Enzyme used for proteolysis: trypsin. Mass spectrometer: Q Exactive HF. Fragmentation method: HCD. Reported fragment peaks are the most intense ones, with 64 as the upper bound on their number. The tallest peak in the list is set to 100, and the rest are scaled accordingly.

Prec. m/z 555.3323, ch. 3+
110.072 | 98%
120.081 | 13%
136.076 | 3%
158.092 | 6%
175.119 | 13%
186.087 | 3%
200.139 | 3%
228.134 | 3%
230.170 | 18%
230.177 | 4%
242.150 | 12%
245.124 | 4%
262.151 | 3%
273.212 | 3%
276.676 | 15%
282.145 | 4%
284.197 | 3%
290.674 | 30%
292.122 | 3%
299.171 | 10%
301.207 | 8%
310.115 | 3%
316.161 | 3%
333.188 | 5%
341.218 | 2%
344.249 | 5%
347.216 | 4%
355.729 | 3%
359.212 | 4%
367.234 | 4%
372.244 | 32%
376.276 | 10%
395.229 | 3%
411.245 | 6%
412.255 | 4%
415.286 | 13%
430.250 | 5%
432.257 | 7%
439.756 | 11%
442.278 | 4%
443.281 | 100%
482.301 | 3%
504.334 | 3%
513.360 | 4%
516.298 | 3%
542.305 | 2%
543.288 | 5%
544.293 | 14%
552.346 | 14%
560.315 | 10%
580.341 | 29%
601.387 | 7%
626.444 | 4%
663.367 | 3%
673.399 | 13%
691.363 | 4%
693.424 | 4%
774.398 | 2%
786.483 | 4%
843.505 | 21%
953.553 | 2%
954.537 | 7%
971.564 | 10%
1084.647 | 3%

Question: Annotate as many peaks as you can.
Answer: 443.28 (b3) | 110.07 (imm. H) | 372.24 (b2) | 290.67 (b4(2+)) | 580.34 (b4) | 843.51 (y8) | 230.17 (intact tag) | 552.35 (a4) | 175.12 (y1) | 415.29 (a3) | 673.40 (y6) | 242.15 (int(LQ)) | 439.76 (b7(2+)) | 971.56 (y9) | 560.32 (y5) | 299.17 (int(LQG)) | 301.21 (b1) | 954.54 (y9-NH3) | 432.26 (y4) | 411.25 (b6(2+)) | 158.09 (y1-NH3) | 333.19 (y3) | 543.29 (y5-NH3) | 344.25 (a2) | 347.22 (b5(2+)) | 786.48 (y7) | 412.26 (int(LQGL)) | 693.42 (b5) | 245.12 (y2-NH3) | 316.16 (y3-NH3) | 1084.65 (y10) | 284.20 (int(GLI)) | 273.21 (a1) | 262.15 (y2) | 186.09 (int(QG)) | 200.14 (int(QV-CO)) | 228.13 (int(QV)) | 341.22 (int(IQV)) | 953.55 (y9-H2O) | 542.31 (y5-H2O)

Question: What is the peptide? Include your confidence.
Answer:
- (tmt)-AAAHLQGLIQVASR - secure

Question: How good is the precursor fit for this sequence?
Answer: The deviation from the calculated m/z of 555.3317 is +1.1 ppm.

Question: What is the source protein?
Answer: Acyl-CoA-binding domain-containing protein 6 (ACBD6, Q9BR61), residues 49 to 62.

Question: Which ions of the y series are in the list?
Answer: y1, y2, y3, y4, y5, y6, y7, y8, y9 and y10.

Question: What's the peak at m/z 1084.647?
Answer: m/z 1084.647: y10, the last 10 residues (LQGLIQVASR), charge 1+.